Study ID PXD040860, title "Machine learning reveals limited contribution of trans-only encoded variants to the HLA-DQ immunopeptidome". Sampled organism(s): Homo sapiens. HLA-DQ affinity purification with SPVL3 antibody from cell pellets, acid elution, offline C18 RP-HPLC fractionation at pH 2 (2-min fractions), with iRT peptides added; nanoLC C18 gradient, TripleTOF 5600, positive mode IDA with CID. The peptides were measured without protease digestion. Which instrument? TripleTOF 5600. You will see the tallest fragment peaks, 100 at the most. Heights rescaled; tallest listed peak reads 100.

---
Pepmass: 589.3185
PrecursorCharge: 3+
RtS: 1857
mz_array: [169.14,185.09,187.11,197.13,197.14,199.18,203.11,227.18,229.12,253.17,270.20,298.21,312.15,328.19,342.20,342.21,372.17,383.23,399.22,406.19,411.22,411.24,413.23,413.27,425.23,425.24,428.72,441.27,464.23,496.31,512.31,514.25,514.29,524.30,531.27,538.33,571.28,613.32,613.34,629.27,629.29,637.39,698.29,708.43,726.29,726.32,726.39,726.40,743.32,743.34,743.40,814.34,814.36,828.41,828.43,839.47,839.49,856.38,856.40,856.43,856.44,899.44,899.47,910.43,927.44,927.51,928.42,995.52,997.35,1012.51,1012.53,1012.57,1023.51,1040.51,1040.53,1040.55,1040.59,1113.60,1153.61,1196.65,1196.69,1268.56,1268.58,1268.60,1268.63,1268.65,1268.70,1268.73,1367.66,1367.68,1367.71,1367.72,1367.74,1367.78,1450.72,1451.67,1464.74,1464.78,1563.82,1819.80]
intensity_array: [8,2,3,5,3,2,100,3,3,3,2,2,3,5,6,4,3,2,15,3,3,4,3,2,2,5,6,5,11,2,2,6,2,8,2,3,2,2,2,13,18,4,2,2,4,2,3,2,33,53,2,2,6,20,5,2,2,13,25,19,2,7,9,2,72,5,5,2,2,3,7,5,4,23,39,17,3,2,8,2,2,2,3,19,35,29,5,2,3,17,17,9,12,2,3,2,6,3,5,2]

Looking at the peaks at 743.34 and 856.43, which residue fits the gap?
The observed gap, 113.09, agrees with the residue mass of leucine or isoleucine (L/I), 113.08.

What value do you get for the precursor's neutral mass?
Mass (neutral) 1764.934 Da, computed as (m/z − 1.00728) × 3.

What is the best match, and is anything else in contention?
IREDDNIAIIDVPVPS
Estimated probability: 0.99

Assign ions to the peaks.
203.11 [y2], 399.22 [y4], 613.32 [y6], 726.40 [y7], 839.49 [y8], 1367.71 [y13], 270.20 [b2], 629.29 [b5], 743.34 [b6], 372.17 [b6++], 856.43 [b7], 428.72 [b7++], 927.44 [b8], 464.23 [b8++], 1040.53 [b9], 1153.61 [b10], 1268.65 [b11], 1367.72 [b12], 1464.78 [b13], 1563.82 [b14], 185.09 [y2-H2O], 253.17 [b2-NH3], 726.32 [b6-NH3], 910.43 [b8-NH3], 1023.51 [b9-NH3], 899.47 [a8], 199.18 [II-CO internal], 227.18 [II internal], 229.12 [ID internal], 298.21 [IAI internal], 328.19 [IDV internal], 425.24 [IDVP internal], 441.27 [IIDV internal]

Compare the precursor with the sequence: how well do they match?
The expected m/z is 589.3159, making the error +4.5 ppm.